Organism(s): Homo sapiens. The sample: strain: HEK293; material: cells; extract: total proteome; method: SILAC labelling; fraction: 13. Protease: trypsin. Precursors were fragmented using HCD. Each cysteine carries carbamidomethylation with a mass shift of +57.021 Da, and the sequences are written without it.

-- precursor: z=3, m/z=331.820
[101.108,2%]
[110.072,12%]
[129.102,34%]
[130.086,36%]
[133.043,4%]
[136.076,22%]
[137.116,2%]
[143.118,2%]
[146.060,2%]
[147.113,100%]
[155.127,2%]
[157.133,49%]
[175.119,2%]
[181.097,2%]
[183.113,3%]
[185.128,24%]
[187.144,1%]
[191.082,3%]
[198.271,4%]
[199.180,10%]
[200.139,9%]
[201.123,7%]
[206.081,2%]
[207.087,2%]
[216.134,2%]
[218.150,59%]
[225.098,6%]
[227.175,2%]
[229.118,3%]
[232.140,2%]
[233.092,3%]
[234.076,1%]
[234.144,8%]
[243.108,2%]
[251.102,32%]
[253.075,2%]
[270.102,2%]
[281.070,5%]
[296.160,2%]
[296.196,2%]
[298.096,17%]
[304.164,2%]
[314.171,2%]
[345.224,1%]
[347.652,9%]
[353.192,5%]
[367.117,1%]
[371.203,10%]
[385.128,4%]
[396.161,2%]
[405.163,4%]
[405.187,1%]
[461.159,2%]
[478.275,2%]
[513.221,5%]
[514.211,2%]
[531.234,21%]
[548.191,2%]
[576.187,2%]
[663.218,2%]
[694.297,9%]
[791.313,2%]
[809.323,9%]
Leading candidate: ALDYCHSK (prob. 99%)
Theoretical neutral mass: 992.4386 Da
Explained intensity: 72%
Backbone bonds with an ion: 6 of 7
Species: Homo sapiens
Residues the ladder does not order: A1-L2
Ions assigned: 101.108 is Imm-K, 110.072 is Imm-H, 129.102 is y1-H2O, 130.086 is y1-NH3, 133.043 is Imm-C(cam), 136.076 is Imm-Y, 147.113 is y1, 157.133 is a2, 185.128 is b2, 201.123 is int. LD-CO, 207.087 is int. HS-H2O, 216.134 is y2-H2O, 225.098 is int. HS, 229.118 is int. LD, 234.144 is y2, 270.102 is int. CH-CO, 298.096 is int. CH, 347.652 is y5++, 353.192 is y3-H2O, 367.117 is int. CHS-H2O, 371.203 is y3, 385.128 is int. CHS, 396.161 is y6-H2O++, 405.163 is y6++, 461.159 is int. YCH, 513.221 is y4-H2O, 514.211 is y4-NH3, 531.234 is y4, 548.191 is int. YCHS, 576.187 is int. DYCH, 694.297 is y5, 791.313 is y6-H2O, 809.323 is y6